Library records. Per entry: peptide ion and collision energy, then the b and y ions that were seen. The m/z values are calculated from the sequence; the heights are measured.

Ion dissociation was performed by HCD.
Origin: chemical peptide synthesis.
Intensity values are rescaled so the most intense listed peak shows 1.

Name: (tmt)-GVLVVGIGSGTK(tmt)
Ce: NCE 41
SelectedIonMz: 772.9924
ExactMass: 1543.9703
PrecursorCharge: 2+
mzs: [287.192,376.276,386.260,477.323,499.344,534.345,598.413,621.377,678.398,697.481,754.502,791.482,848.504,867.586,924.608,947.572,1011.640,1046.641,1159.725]
intensities: [0.32,0.16,0.69,0.06,1.00,0.11,0.69,0.09,0.25,0.22,0.23,0.08,0.27,0.05,0.03,0.17,0.01,0.06,0.04]
assignment: ["b_1+","y_1+","b_2+","y_2+","b_3+","y_3+","b_4+","y_4+","y_5+","b_5+","b_6+","y_6+","y_7+","b_7+","b_8+","y_8+","b_9+","y_9+","y_10+"]

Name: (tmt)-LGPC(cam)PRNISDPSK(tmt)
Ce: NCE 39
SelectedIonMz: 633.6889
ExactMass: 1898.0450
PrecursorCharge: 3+
mzs: [280.684,343.254,376.276,400.276,455.760,463.308,512.782,560.361,612.840,621.854,657.359,670.353,675.387,750.396,762.419,778.906,875.504,989.547,1339.699]
intensities: [0.03,0.17,0.19,0.14,0.07,0.10,0.04,1.00,0.01,0.05,0.21,0.49,0.03,0.01,0.06,0.05,0.01,0.02,0.02]
assignment: ["y_3++","b_1+","y_1+","b_2+","b_6++","y_2+","b_7++","y_3+","b_9++","y_9++","b_4+","b_10++","y_4+","y_11++","y_5+","y_12++","y_6+","y_7+","b_10+"]

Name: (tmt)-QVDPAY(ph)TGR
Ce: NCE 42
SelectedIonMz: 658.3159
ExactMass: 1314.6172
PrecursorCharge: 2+
mzs: [175.119,232.140,333.188,358.229,457.297,572.324,576.218,669.377,740.414,744.308,958.403,983.444]
intensities: [0.32,0.09,0.05,0.32,0.10,0.66,0.04,0.02,0.12,1.00,0.03,0.02]
assignment: ["y_1+","y_2+","y_3+","b_1+","b_2+","b_3+","y_4+","b_4+","b_5+","y_6+","y_8+","b_6+"]

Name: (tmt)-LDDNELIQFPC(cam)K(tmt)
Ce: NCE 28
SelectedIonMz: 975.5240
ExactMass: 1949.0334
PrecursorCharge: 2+
mzs: [343.254,376.276,458.281,536.306,573.308,632.352,633.359,687.351,780.428,816.394,908.486,929.478,1021.570,1042.562,1134.654,1170.620,1263.697,1317.689,1377.740,1492.767,1607.794]
intensities: [0.13,0.18,0.24,0.03,0.46,0.05,1.00,0.06,0.40,0.19,0.34,0.28,0.17,0.30,0.08,0.23,0.03,0.22,0.11,0.03,0.02]
assignment: ["b_1+","y_1+","b_2+","y_2+","b_3+","y_8++","y_3+","b_4+","y_4+","b_5+","y_5+","b_6+","y_6+","b_7+","y_7+","b_8+","y_8+","b_9+","y_9+","y_10+","y_11+"]

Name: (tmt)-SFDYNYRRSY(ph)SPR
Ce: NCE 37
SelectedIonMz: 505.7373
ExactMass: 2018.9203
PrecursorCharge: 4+
mzs: [175.119,272.172,317.202,334.494,359.204,388.849,423.187,426.863,444.561,464.271,481.217,501.237,519.560,554.582,568.582,579.298,582.769,583.593,602.233,615.943,639.791,689.265,721.322,742.361,778.836,852.370,856.404]
intensities: [0.10,0.08,0.17,0.02,0.06,0.05,0.09,0.03,0.02,0.24,0.85,0.17,0.02,0.05,0.04,1.00,0.07,0.05,0.04,0.03,0.10,0.06,0.04,0.07,0.03,0.03,0.03]
assignment: ["y_1+","y_2+","b_1+","y_7+++","y_3+","y_8+++","y_6++","y_9+++","b_8+++","b_2+","y_10+++","y_7++","y_11+++","b_10+++","y_12+++","b_3+","y_8++","b_11+++","y_4+","b_12+++","y_9++","y_5+","y_10++","b_4+","y_11++","y_12++","b_5+"]